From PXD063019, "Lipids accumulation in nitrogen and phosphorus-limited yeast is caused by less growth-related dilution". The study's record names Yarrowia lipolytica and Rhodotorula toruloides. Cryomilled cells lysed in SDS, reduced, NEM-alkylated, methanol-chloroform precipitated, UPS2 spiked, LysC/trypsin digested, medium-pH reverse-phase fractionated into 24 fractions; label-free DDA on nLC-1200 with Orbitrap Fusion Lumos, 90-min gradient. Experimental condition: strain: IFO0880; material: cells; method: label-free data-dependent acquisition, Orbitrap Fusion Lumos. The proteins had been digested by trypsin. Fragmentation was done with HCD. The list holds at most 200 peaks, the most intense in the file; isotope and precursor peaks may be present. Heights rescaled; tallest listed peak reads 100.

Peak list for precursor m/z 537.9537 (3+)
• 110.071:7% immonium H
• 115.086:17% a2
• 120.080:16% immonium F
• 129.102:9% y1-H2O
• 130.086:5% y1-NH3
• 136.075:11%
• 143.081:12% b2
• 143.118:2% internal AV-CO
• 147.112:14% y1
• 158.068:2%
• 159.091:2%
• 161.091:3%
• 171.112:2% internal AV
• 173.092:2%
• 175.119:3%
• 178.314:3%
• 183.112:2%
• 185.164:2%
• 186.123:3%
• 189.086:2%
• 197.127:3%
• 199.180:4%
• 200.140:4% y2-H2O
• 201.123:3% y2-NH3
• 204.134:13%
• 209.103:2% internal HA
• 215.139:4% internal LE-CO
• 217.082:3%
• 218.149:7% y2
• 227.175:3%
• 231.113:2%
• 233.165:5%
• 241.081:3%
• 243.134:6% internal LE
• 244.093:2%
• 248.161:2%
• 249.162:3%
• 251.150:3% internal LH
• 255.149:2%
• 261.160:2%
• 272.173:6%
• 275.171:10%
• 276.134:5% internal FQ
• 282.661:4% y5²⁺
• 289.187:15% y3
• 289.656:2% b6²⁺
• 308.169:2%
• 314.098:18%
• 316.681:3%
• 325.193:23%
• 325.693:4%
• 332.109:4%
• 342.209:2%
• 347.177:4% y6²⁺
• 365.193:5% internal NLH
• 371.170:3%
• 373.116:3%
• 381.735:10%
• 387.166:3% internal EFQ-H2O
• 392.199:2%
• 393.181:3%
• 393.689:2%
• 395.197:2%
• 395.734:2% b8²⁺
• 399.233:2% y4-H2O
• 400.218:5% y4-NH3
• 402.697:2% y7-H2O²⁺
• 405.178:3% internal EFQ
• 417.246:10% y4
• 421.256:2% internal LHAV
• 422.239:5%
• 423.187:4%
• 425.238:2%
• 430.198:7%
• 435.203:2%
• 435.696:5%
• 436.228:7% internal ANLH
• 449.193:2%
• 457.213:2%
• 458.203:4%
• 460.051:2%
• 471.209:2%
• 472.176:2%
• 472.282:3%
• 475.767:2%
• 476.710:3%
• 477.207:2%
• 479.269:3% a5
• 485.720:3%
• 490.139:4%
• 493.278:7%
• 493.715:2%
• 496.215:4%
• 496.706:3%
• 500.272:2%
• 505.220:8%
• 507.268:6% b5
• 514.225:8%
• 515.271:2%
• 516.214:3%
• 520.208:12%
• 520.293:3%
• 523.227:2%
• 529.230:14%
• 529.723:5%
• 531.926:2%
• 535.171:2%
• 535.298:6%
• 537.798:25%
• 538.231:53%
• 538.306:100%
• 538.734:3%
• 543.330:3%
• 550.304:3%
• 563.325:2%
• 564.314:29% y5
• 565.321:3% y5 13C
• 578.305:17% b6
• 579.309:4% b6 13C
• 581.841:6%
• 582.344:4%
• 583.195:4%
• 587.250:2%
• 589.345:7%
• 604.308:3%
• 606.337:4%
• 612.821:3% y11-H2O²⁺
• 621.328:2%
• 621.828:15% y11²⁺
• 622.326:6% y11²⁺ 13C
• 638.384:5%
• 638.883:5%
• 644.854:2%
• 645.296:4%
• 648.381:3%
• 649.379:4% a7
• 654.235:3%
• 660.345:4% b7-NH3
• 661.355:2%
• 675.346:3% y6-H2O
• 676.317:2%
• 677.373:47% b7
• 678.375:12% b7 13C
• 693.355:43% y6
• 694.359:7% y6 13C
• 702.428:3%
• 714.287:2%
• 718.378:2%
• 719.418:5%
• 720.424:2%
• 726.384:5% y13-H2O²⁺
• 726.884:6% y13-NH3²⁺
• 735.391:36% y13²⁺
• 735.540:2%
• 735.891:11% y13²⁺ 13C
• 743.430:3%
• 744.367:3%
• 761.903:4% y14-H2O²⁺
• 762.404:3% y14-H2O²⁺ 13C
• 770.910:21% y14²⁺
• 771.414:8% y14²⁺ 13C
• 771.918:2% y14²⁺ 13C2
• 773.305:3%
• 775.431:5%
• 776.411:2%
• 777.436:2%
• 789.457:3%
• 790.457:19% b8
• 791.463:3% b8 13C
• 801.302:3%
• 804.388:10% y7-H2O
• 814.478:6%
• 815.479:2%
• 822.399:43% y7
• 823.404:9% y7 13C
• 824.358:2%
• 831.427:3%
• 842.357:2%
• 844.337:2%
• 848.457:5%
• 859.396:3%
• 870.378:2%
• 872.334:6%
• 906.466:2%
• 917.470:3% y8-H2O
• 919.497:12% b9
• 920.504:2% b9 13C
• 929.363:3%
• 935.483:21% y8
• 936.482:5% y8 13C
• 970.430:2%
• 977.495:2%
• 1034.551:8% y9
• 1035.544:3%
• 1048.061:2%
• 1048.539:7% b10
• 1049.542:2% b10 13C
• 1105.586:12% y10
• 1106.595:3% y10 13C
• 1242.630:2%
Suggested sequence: AANLHAVLEEFQAAK (99%)
Modified residues: none
Bond coverage: 13 of 14
Neutral mass: 1610.839 Da
Order not fixed by the main ion series: N3-L4